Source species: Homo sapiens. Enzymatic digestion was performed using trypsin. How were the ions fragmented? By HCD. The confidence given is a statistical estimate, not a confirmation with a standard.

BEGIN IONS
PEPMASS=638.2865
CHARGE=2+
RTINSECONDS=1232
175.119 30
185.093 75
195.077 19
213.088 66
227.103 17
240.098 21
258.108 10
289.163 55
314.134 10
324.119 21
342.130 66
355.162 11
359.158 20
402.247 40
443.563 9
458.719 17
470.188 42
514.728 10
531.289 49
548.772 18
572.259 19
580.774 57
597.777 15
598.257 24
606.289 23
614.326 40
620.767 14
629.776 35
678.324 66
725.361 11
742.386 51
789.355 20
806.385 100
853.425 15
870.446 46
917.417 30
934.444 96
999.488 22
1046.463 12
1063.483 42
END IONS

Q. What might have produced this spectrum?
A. DPEQQM[+15.9949]ELNR
Confidence: 0.99
Other contenders: none

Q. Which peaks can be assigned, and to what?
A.
- 806.385: y6+
- 934.444: y7+
- 185.093: a2+
- 213.088: b2+
- 342.130: b3+
- 678.324: y5+
- 580.774: y9++
- 289.163: y2+
- 742.386: y6-CH4SO+
- 531.289: y4+
- 870.446: y7-CH4SO+
- 1063.483: y8+
- 470.188: b4+
- 402.247: y3+
- 614.326: y5-CH4SO+
- 629.776: p-NH3++
- 917.417: y7-NH3+
- 175.119: y1+
- 606.289: p-CH4SO++
- 999.488: y8-CH4SO+
- 240.098: int(EQ-H2O)
- 324.119: b3-H2O+
- 789.355: y6-NH3+
- 572.259: y9-NH3++
- 195.077: b2-H2O+
- 548.772: y9-CH4SO++
- 458.719: y7-H2O++
- 227.103: int(PE)
- 1046.463: y8-NH3+
- 355.162: int(PEQ)
- 314.134: a3+
- 258.108: int(EQ)